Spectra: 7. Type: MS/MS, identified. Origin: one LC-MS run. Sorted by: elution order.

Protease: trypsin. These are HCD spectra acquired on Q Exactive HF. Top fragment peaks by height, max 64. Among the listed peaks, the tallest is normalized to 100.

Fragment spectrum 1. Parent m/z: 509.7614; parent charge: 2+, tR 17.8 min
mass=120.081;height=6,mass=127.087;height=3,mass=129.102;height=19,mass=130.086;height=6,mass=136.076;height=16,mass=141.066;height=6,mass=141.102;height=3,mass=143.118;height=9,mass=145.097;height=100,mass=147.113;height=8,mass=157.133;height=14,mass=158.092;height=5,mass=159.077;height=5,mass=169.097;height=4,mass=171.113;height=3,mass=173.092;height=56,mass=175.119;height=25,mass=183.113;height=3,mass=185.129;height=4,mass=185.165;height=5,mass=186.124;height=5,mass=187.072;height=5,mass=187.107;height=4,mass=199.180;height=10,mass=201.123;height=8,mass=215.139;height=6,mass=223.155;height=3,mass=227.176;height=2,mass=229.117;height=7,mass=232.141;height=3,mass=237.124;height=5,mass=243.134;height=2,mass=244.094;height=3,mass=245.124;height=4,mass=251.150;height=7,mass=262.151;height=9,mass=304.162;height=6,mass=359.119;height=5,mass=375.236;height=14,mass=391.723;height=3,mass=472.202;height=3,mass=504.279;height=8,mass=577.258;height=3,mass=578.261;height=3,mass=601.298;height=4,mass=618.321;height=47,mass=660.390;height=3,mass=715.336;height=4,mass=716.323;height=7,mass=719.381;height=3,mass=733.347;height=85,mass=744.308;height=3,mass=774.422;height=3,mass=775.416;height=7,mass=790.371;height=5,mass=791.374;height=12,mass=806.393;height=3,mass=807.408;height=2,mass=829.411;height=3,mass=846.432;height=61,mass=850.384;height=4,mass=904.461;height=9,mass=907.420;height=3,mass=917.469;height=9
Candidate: TAIDNELSR (secure)
Annotated peaks: 175.12 y1, 262.15 y2, 375.24 y3, 504.28 y4, 618.32 y5, 733.35 y6, 846.43 y7, 917.47 y8, 173.09 b2, 158.09 y1-NH3, 245.12 y2-NH3, 601.30 y5-NH3, 715.34 y6-H2O, 716.32 y6-NH3, 829.41 y7-NH3, 145.10 a2, 157.13 int AI-CO, 183.11 int LS-H2O, 185.13 int AI, 201.12 int LS, 215.14 int EL-CO, 229.12 int ID, 243.13 int EL, 244.09 int NE, 359.12 int DNE, 472.20 int IDNE

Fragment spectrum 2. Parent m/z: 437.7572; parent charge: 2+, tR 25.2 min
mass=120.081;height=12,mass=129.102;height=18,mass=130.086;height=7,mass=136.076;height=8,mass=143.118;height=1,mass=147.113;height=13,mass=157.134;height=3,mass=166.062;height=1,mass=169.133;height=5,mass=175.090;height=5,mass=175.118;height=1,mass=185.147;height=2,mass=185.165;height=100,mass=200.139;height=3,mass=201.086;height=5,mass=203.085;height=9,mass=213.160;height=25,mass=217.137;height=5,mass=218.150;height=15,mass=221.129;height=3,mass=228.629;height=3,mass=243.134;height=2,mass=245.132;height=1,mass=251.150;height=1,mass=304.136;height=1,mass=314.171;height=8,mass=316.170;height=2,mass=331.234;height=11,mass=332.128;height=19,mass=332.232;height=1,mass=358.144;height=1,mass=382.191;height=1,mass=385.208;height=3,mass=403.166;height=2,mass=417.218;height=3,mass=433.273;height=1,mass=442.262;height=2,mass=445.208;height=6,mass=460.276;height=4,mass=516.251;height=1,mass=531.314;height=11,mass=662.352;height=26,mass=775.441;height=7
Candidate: VLMAELAK (secure)
Annotated peaks: 147.11 y1, 218.15 y2, 331.23 y3, 460.28 y4, 531.31 y5, 662.35 y6, 775.44 y7, 213.16 b2, 129.10 y1-H2O, 130.09 y1-NH3, 200.14 y2-H2O, 442.26 y4-H2O, 185.17 a2, 175.09 int MA-CO, 201.09 int AE, 203.09 int MA, 217.14 int LM-CO, 243.13 int EL, 245.13 int LM, 314.17 int AEL, 316.17 int LMA, 332.13 int MAE, 385.21 int AELA, 445.21 int LMAE

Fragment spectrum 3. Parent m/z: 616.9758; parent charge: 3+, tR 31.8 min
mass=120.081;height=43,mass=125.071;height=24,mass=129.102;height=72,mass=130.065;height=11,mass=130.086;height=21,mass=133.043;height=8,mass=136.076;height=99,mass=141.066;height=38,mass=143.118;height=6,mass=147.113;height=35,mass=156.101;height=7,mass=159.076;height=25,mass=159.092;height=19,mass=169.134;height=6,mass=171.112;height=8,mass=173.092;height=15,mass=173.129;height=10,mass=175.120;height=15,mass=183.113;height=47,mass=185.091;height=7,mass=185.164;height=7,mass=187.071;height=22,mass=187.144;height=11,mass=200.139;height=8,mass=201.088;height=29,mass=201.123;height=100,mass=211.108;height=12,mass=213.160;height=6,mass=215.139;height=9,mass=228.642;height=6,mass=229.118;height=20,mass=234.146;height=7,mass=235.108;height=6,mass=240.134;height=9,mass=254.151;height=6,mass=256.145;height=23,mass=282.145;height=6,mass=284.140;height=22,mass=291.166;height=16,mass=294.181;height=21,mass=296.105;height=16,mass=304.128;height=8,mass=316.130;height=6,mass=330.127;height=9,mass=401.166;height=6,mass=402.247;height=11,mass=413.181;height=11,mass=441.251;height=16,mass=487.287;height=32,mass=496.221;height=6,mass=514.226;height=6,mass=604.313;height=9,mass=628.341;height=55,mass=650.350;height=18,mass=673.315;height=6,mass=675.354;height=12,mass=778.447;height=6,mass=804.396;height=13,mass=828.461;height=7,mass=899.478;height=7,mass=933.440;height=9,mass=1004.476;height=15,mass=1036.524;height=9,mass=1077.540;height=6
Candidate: ADPWETIEEKYPVGSK (probable)
Annotated peaks: 147.11 y1, 234.15 y2, 291.17 y3, 487.29 y5, 650.35 y6, 778.45 y7, 1036.52 y9, 187.07 b2, 129.10 y1-H2O, 130.09 y1-NH3, 159.08 a2, 254.15 int PVG, 413.18 int PWE, 514.23 int PWET, 136.08 immonium Y, 159.09 immonium W
Likely interfering peptide: EVAEEAYFFK, charge 2, m/z 616.80; its peaks: 229.12 b2, 294.18 y2, 441.25 y3, 604.31 y4, 675.35 y5, 804.40 y6, 933.44 y7, 1004.48 y8

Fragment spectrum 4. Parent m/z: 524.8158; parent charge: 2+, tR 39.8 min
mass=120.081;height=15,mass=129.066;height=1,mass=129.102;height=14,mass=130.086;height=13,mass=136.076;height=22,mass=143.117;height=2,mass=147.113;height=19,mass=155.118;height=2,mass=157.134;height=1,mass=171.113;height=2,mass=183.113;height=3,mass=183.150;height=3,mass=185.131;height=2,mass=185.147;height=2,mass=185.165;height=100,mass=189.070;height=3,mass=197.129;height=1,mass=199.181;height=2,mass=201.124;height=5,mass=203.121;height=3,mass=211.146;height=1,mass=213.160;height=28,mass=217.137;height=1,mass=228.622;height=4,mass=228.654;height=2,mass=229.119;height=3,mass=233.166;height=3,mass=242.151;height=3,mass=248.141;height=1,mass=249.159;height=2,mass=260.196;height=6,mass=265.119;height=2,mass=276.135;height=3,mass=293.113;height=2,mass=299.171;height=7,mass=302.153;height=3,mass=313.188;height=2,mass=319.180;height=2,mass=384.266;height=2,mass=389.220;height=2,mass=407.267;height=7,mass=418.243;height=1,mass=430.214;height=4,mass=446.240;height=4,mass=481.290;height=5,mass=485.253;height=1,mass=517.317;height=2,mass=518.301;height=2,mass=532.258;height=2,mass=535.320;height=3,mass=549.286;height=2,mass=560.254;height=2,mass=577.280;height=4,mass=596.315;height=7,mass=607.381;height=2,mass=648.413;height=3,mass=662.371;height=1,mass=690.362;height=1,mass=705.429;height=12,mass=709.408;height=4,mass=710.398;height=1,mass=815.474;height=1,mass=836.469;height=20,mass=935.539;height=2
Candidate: LVMGLQFLK (secure)
Annotated peaks: 147.11 y1, 260.20 y2, 407.27 y3, 535.32 y4, 648.41 y5, 705.43 y6, 836.47 y7, 935.54 y8, 213.16 b2, 129.10 y1-H2O, 130.09 y1-NH3, 518.30 y4-NH3, 185.17 a2, 143.12 int GL-CO, 171.11 int GL, 189.07 int MG, 242.15 int LQ, 248.14 int QF-CO, 276.14 int QF, 299.17 int GLQ, 302.15 int MGL, 389.22 int LQF, 430.21 int MGLQ, 446.24 int GLQF, 120.08 immonium F

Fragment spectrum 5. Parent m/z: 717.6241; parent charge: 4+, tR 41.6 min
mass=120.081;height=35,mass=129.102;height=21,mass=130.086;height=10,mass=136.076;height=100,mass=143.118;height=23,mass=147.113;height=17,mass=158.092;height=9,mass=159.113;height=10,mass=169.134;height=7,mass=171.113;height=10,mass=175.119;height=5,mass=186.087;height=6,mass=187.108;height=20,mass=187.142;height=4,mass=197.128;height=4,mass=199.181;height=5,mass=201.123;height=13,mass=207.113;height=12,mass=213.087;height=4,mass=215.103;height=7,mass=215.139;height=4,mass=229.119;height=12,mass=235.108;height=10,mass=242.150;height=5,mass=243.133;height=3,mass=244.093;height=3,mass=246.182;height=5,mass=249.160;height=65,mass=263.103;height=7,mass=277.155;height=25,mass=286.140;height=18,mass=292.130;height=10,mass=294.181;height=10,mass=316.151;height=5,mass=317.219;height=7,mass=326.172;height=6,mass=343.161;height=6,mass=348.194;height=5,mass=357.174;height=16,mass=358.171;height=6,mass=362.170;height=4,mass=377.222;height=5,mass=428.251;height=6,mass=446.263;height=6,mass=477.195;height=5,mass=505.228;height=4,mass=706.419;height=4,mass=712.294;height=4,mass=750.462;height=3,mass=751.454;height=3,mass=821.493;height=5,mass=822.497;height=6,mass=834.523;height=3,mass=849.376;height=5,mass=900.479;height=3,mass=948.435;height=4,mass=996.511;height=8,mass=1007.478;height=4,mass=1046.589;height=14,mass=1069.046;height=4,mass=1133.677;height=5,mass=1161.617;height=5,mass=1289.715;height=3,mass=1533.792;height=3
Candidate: IYAGIDVFDIEVNEKDPDKFIEAVK (probable)
Annotated peaks: 147.11 y1, 246.18 y2, 317.22 y3, 159.11 y3++, 446.26 y4, 706.42 y6, 1046.59 y9, 1161.62 y10, 1289.72 y11, 277.16 b2, 348.19 b3, 129.10 y1-H2O, 130.09 y1-NH3, 428.25 y4-H2O, 249.16 a2, 143.12 int GI-CO, 171.11 int GI, 187.11 int DV-CO, 201.12 int ID-CO, 207.11 int YA-CO, 213.09 int DP, 215.10 int DV, 215.14 int IE-CO, 229.12 int ID, 235.11 int YA, 242.15 int AGI, 243.13 int IE, 244.09 int NE, 263.10 int FD, 286.14 int GID, 292.13 int YAG, 343.16 int EVN, 357.17 int AGID, 362.17 int DVF, 477.20 int DVFD, 505.23 int FDIE, 120.08 immonium F, 136.08 immonium Y

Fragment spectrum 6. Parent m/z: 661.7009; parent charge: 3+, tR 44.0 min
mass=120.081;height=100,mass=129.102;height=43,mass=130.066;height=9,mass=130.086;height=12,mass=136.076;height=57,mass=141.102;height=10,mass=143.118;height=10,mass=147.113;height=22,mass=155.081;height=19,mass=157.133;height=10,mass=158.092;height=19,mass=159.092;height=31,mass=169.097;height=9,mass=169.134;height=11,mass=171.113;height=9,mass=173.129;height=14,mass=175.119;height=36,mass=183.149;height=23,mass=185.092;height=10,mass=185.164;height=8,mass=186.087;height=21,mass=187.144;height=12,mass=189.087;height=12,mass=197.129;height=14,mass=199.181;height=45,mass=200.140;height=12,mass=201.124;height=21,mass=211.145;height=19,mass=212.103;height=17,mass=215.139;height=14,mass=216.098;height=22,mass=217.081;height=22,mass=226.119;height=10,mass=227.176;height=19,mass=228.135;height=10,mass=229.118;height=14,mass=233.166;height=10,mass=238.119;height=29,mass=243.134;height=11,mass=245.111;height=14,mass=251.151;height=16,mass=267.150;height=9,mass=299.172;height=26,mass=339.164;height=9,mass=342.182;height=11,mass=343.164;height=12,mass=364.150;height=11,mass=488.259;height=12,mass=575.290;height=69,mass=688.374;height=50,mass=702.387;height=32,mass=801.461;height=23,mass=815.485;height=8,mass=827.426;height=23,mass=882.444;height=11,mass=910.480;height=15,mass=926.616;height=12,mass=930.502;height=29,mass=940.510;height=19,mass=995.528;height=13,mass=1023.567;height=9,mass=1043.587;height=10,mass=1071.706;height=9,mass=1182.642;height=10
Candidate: IDNLDKQILEIISQNAR (secure)
Annotated peaks: 175.12 y1, 488.26 y4, 575.29 y5, 688.37 y6, 801.46 y7, 930.50 y8, 1043.59 y9, 229.12 b2, 343.16 b3, 827.43 b7, 940.51 b8, 1182.64 b10, 158.09 y1-NH3, 201.12 a2

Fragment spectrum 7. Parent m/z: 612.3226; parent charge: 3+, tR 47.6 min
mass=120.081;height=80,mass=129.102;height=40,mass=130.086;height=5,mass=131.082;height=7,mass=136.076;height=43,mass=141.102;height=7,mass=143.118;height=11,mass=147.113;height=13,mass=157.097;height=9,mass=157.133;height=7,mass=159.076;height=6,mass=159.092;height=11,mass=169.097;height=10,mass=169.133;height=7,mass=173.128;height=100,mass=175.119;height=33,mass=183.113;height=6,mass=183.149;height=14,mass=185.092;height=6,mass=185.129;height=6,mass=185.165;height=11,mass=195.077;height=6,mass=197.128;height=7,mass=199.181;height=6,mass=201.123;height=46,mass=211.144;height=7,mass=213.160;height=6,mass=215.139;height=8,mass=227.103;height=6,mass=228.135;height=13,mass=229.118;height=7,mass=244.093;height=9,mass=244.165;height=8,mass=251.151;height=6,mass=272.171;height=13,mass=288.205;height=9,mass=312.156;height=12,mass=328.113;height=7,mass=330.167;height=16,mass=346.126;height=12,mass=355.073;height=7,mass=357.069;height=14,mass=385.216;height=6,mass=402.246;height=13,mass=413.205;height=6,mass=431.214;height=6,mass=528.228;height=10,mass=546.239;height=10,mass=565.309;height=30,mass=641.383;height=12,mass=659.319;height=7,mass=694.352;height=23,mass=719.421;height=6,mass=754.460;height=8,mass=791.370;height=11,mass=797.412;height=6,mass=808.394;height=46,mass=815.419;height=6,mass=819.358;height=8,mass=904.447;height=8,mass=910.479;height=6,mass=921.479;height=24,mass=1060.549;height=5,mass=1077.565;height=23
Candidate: SLETDIVGVLNEYNLR (secure)
Annotated peaks: 175.12 y1, 288.21 y2, 402.25 y3, 565.31 y4, 694.35 y5, 808.39 y6, 921.48 y7, 1077.57 y9, 201.12 b2, 330.17 b3, 431.21 b4, 546.24 b5, 659.32 b6, 815.42 b8, 385.22 y3-NH3, 791.37 y6-NH3, 904.45 y7-NH3, 1060.55 y9-NH3, 183.11 b2-H2O, 312.16 b3-H2O, 413.21 b4-H2O, 528.23 b5-H2O, 797.41 b8-H2O, 173.13 a2, 129.10 int VG-CO, 157.10 int VG, 185.17 int IV-CO, 213.16 int IV, 228.14 int LN, 229.12 int DI, 244.09 int NE, 328.11 int ETD-H2O, 346.13 int ETD, 136.08 immonium Y